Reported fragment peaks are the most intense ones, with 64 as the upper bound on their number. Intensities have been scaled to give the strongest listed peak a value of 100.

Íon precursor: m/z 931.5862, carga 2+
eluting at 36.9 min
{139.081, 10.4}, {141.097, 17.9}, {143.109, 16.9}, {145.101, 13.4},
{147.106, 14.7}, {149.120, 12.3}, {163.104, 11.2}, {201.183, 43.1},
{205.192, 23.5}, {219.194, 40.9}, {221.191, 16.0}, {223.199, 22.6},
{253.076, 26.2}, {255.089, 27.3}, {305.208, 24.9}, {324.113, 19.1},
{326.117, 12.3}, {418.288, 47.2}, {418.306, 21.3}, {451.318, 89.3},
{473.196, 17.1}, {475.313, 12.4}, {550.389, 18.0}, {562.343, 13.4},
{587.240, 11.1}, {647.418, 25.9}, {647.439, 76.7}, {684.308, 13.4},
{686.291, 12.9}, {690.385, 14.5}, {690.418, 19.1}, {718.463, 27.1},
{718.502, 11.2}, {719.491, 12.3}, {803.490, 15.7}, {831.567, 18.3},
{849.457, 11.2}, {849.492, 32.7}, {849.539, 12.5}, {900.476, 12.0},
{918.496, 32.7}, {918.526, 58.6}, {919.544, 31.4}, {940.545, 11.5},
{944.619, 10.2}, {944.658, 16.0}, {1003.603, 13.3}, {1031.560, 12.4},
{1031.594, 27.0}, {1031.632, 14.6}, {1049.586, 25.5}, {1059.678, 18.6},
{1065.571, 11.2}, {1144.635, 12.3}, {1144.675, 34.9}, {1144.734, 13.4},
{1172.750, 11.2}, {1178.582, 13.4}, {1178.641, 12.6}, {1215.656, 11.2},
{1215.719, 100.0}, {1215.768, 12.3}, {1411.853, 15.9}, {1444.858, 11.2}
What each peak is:
451.318: y1
550.389: y2
647.439: y3
718.463: y4
831.567: y5
944.658: y6
1059.678: y7
1172.750: y8
1444.858: y11
475.313: b2
562.343: b3
690.418: b4
803.490: b5
918.526: b6
1031.594: b7
1144.675: b8
1215.719: b9
1411.853: b11
1003.603: a7
Best candidate: [+304.2054]-LGSQLDILAPVK[+304.2054] (prob. 99%)
Mods: an iTRAQ 8-plex tag on the N-terminus and an iTRAQ 8-plex tag on K12; Chemical formula: C71[13C]14H148N20[15N]2O23; Error: +4.3 ppm; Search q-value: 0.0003; Precursor neutral mass: 1861.158 Da

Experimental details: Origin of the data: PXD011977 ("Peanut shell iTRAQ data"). Sample from Arachis hypogaea. The protease here was trypsin. Measurements were performed with TripleTOF 5600 as the instrument.